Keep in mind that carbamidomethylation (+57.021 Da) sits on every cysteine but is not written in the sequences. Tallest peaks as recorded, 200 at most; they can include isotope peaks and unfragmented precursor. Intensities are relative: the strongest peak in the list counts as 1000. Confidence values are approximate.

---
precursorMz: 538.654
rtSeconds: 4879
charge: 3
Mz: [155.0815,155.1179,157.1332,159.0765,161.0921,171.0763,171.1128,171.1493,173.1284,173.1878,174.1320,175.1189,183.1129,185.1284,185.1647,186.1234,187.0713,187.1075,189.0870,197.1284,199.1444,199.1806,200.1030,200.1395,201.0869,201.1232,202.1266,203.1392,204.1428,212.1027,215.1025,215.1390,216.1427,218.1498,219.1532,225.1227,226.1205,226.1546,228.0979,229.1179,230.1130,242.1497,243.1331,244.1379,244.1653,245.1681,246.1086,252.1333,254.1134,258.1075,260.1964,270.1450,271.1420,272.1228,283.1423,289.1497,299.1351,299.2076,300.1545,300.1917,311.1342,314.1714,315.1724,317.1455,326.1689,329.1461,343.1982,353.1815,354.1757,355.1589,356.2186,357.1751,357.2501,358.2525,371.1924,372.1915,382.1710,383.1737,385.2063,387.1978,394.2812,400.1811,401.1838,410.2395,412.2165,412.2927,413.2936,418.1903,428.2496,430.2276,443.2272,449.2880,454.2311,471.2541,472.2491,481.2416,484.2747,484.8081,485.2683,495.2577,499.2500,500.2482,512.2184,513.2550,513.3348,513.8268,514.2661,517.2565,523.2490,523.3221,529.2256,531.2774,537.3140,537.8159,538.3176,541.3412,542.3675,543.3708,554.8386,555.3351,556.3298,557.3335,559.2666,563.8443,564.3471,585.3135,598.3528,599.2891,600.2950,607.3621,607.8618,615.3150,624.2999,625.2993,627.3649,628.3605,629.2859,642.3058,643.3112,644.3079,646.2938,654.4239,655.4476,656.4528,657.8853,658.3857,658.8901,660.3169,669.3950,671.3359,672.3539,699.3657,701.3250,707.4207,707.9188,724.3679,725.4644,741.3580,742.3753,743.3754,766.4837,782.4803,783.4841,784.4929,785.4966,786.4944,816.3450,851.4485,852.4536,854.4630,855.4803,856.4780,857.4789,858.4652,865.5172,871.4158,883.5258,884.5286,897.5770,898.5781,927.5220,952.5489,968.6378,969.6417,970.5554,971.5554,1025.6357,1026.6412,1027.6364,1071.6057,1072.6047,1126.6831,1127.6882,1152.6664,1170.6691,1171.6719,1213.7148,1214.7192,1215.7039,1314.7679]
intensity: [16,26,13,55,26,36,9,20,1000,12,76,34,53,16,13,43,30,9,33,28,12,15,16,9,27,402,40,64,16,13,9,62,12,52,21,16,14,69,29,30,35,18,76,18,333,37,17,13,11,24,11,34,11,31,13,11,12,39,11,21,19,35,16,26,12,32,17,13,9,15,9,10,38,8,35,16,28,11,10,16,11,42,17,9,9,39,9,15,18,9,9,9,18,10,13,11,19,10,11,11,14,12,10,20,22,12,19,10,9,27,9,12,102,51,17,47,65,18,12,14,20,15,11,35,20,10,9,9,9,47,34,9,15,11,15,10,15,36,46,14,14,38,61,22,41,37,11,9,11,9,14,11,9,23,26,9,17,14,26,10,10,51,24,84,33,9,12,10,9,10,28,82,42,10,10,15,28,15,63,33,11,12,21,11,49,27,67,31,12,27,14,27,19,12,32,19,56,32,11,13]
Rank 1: TVVTSTGALELGKIPK
Certainty: 0.99
Alternatives: -
Chemical formula: C72H128N18O23; Share of listed intensity explained: 62%; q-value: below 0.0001; Protein: Dihydrolipoyl dehydrogenase (lpdA, Q5LXD1); Organism: Ruegeria pomeroyi; Residues whose order the peaks leave open: T1-V2, G12-K13, P15-K16
Peaks accounted for:
  157.1332 AL-28 internal
  159.0765 TG internal
  161.0921 TS-28 internal
  171.0763 TS-18 internal
  171.1128 LG internal
  171.1493 VV-28 internal
  173.1284 a2
  174.1320 a2 isotope
  183.1129 b2-18
  185.1284 AL internal
  186.1234 GK internal
  189.0870 TS internal
  199.1444 VV internal
  201.1232 b2
  202.1266 b2 isotope
  212.1027 TGA-18 internal
  215.1390 LE-28 internal
  216.1427 LE-28 internal isotope
  225.1227 LE-18 internal
  226.1546 y2-18
  228.0979 STG-18 internal
  230.1130 TGA internal
  242.1497 GAL internal
  243.1331 LE internal
  244.1379 LE internal isotope
  244.1653 y2
  245.1681 y2 isotope
  246.1086 STG internal
  299.2076 LGK internal
  300.1545 ELG internal
  300.1917 b3
  314.1714 ALE internal
  315.1724 ALE internal isotope
  317.1455 STGA internal
  343.1982 TGAL internal
  356.2186 LEL internal
  357.2501 y3
  358.2525 y3 isotope
  371.1924 GALE internal
  412.2927 LGKI internal
  413.2936 LGKI internal isotope
  428.2496 ELGK internal
  449.2880 y8^2
  484.8081 y9^2
  542.3675 y5
  543.3708 y5 isotope
  554.8386 y11-18^2
  555.3351 y11-17^2
  563.8443 y11^2
  564.3471 y11^2 isotope
  598.3528 y12-18^2
  607.3621 y12^2
  607.8618 y12^2 isotope
  655.4476 y6
  656.4528 y6 isotope
  657.8853 y13^2
  658.3857 y13^2 isotope
  658.8901 y13^2 2nd isotope
  699.3657 b8-18
  707.4207 y14^2
  707.9188 y14^2 isotope
  766.4837 y7-18
  784.4929 y7
  785.4966 y7 isotope
  786.4944 y7 2nd isotope
  897.5770 y8
  898.5781 y8 isotope
  1025.6357 y10
  1026.6412 y10 isotope
  1027.6364 y10 2nd isotope
  1126.6831 y11
  1127.6882 y11 isotope
  1213.7148 y12
  1214.7192 y12 isotope
  1314.7679 y13

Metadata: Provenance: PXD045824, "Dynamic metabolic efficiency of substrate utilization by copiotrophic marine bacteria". Organisms in this study: Alteromonas macleodii and Ruegeria pomeroyi DSS-3. Sample details: strain: DSS-3; material: cells; medium: glucose + acetate. Digested with trypsin. Recorded on Orbitrap Fusion.